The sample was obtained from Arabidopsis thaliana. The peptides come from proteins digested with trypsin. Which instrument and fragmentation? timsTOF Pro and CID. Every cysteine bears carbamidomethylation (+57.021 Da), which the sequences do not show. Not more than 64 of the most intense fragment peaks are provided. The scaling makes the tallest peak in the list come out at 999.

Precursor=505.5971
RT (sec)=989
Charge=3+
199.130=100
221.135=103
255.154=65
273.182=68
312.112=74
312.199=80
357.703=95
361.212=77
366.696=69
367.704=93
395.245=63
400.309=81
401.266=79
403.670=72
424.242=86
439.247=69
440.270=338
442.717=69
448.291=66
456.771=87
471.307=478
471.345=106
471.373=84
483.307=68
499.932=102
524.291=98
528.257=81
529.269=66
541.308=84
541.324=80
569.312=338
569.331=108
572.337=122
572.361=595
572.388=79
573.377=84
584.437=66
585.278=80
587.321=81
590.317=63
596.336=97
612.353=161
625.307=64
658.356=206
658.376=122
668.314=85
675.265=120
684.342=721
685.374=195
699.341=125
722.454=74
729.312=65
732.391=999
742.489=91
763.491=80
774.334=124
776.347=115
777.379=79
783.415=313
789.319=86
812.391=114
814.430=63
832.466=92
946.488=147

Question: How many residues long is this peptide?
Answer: 13 amino acid residues.

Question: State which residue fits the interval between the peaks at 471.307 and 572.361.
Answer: The observed gap, 101.054, agrees with the residue mass of threonine (T), 101.048.

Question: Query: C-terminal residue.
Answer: R, that is, arginine.

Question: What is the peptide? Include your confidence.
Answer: {"RSPVEDVCTAKPR": "99%"}

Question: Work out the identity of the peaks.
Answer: {"366.696": "y6²⁺", "440.270": "b4", "471.307": "y4", "499.932": "parent-NH3³⁺", "529.269": "y9-H2O²⁺", "569.312": "b5", "572.361": "y5", "684.342": "b6", "732.391": "y6", "783.415": "b7", "814.430": "y7-NH3", "946.488": "y8"}

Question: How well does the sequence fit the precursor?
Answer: The computed m/z is 505.5963; the error is therefore +1.6 ppm.

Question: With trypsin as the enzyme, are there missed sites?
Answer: 1, located after R1.

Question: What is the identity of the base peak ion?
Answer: That peak, m/z 732.391, is y6: the last 6 residues (CTAKPR), charge 1+.

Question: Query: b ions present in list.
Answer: b4, b5, b6 and b7.